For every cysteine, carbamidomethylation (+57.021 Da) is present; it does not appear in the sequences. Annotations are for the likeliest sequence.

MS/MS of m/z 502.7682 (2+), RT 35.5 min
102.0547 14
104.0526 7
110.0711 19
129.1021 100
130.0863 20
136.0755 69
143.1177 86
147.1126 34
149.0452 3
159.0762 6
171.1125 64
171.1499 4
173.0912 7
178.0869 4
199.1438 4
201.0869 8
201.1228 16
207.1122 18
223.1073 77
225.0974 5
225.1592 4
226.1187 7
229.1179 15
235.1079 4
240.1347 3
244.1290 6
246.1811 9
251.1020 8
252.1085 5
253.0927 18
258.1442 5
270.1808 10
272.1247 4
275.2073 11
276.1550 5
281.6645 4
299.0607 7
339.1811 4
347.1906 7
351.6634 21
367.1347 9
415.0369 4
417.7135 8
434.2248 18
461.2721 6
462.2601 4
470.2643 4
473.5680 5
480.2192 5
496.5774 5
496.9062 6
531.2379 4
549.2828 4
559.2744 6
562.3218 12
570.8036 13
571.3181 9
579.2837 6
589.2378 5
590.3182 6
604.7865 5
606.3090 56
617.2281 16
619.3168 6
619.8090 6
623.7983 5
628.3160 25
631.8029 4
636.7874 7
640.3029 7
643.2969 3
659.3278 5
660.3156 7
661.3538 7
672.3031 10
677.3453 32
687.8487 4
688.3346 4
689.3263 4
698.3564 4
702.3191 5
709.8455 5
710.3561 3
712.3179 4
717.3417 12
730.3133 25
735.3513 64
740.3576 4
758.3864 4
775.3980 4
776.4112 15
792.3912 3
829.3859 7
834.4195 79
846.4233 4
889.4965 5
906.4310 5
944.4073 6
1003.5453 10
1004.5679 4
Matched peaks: 102.0547 (imm(E)), 129.1021 (y1-18), 130.0863 (y1-17), 143.1177 (a2), 147.1126 (y1), 171.1125 (b2), 246.1811 (y2), 270.1808 (b3), 417.7135 (y8(2+)), 462.2601 (y4), 549.2828 (y5), 606.3090 (y6), 717.3417 (y7-18), 735.3513 (y7), 834.4195 (y8)
Candidates:
  AVVEGSSEVK (confidence 0.99)
Mods: none | Matched intensity: 42% | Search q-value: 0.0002 | Residues the ladder does not order: A1-V2, S7-E8
Probable second peptide in the scan: SYDHNLVDKSAEK [z=3] - 251.1020 (b2), 276.1550 (y2), 347.1906 (y3), 434.2248 (y4), 562.3218 (y5), 617.2281 (b5), 677.3453 (y6), 730.3133 (b6), 776.4112 (y7), 829.3859 (b7), 889.4965 (y8), 944.4073 (b8), 1003.5453 (y9)

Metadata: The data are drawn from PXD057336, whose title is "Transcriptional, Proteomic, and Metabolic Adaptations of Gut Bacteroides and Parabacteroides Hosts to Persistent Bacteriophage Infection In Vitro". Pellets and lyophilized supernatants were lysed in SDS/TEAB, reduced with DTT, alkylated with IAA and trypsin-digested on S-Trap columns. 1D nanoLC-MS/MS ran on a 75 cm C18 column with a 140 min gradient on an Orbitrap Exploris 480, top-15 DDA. Digestion enzyme: trypsin. The peptide ions were fragmented by HCD; the mass spectrometer was Orbitrap Exploris 480.